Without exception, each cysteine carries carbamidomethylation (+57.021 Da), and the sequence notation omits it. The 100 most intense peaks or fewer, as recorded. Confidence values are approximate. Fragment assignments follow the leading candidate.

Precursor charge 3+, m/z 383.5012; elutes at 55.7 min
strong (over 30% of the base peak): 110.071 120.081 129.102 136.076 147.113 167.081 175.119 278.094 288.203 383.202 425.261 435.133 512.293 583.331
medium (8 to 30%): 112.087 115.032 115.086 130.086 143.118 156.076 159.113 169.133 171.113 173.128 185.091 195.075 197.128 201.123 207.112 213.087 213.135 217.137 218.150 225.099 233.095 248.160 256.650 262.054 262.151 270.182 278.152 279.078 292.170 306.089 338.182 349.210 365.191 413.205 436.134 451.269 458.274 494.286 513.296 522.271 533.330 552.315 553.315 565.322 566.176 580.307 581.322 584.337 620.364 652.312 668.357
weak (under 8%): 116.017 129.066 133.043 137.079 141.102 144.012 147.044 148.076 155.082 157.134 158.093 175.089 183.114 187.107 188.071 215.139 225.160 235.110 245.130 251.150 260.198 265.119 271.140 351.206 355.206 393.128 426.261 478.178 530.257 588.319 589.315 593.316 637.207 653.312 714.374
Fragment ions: 136.08: immonium Y, 110.07: immonium H, 175.12: y1, 583.33: y5, 288.20: y2, 435.13: b3, 512.29: y4, 425.26: y3, 213.14: y3²⁺, 256.65: y4²⁺, 306.09: b2-H2O, 494.29: y4-H2O, 566.18: b4, 413.21: y7²⁺, 565.32: y5-H2O, 338.18: internal-SHL, 584.34: y5 13C, 436.13: b3 13C, 112.09: immonium R-NH3, 292.17: y5²⁺, 513.30: y4 13C, 158.09: y1-NH3, 714.37: y6, 133.04: a1, 137.08: immonium Y 13C, 426.26: y3 13C, 637.21: b5
Sequence: CYE(-h2o)MASHLR
Estimated probability: 0.85
Modified residues: dehydration on E3
Formula: C48H73N15O14S2
Error: -7.4 ppm
Share of listed intensity explained: 39%
Bond coverage: 7 of 8
From protein: Profilin-1 (Pfn1, P62962)
Organism: Mus musculus
Observed mass: 1147.482 Da
Order not shown by the fragments: C1-Y2

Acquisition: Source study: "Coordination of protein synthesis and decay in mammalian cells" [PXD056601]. The analysed material came from Mus musculus. Enzyme: trypsin. Acquisition: HCD on Orbitrap Exploris 480.